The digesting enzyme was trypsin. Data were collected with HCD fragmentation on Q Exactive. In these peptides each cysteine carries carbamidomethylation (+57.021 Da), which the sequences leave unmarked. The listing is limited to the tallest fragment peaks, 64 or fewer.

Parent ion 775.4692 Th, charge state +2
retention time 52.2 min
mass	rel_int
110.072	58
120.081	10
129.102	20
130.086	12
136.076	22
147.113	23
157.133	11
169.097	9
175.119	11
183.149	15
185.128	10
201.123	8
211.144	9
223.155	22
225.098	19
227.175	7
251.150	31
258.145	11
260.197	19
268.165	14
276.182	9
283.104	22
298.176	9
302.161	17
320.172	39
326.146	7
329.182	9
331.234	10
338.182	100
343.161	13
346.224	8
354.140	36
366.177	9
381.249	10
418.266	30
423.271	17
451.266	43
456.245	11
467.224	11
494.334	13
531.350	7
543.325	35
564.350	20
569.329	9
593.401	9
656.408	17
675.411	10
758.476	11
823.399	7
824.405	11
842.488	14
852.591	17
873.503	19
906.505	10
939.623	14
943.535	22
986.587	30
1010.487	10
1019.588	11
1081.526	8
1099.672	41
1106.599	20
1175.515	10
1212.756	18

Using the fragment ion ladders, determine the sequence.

The precursor m/z of 775.4692 at charge 2+ translates to a neutral mass of 1548.924 Da.

Start at 19.018 (water plus a proton) and follow the y series from the C-terminus:
y1 147.113: +128.095 = K
y2 260.197: +113.084 = L/I
y3 331.234: +71.037 = A
y4 418.266: +87.032 = S
y5 531.350: +113.084 = L/I
y7 758.476: +227.126 = a gap (could be A + R, or L/I + N, or Q + V, in either order)
y8 873.503: +115.027 = D
y9 986.587: +113.084 = L/I
y10 1099.672: +113.085 = L/I
y11 1212.756: +113.084 = L/I
From the final y ion to the full peptide (MH+): 337.18 = a gap, left open

For the b series, read from the N-terminus and start from a proton (1.007):
b2 201.123: +200.116 = a gap (could be L/I + S, or T + V, in either order)
b3 338.182: +137.059 = H
b4 451.266: +113.084 = L/I
b5 564.350: +113.084 = L/I
b? 906.505: +342.155 = a gap, left open
b? 1019.588: +113.083 = L/I

Joining the ladders at b 906.505 and y 758.476: 114.04 = N

Together the steps give [200.116 Da]HLLLDNLLSALK, with each open stretch written as its mass. Mass does not tell L from I, so L stands for either.

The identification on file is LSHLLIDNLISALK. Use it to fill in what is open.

- LS: calculated 200.116, observed 200.116
Whole peptide: calculated 1548.924 Da, measured 1548.924.

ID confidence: 0.99
Interpreted peaks: [(338.182, "b3"), (110.072, "immonium H"), (451.266, "b4"), (1099.672, "y10"), (320.172, "b3-H2O"), (251.150, "internal-HL"), (418.266, "y4"), (986.587, "y9"), (147.113, "y1"), (223.155, "internal-HL-CO"), (564.350, "b5"), (129.102, "y1-H2O"), (260.197, "y2"), (225.098, "internal-SH"), (873.503, "y8"), (1212.756, "y11"), (423.271, "a4"), (343.161, "internal-IDN"), (130.086, "y1-NH3"), (456.245, "internal-LIDN"), (1019.588, "b9"), (758.476, "y7"), (675.411, "y12++"), (331.234, "y3"), (906.505, "b8"), (201.123, "b2"), (531.350, "y5"), (227.175, "internal-LL")]
Apparently also in the isolation window: LASGLYTWLPTGLR, charge 2, m/z 774.43; its peaks: y1 175.119, b2 185.128, b4 329.182, y5 543.325, y6 656.408, y7 842.488, y8 943.535, y9 1106.599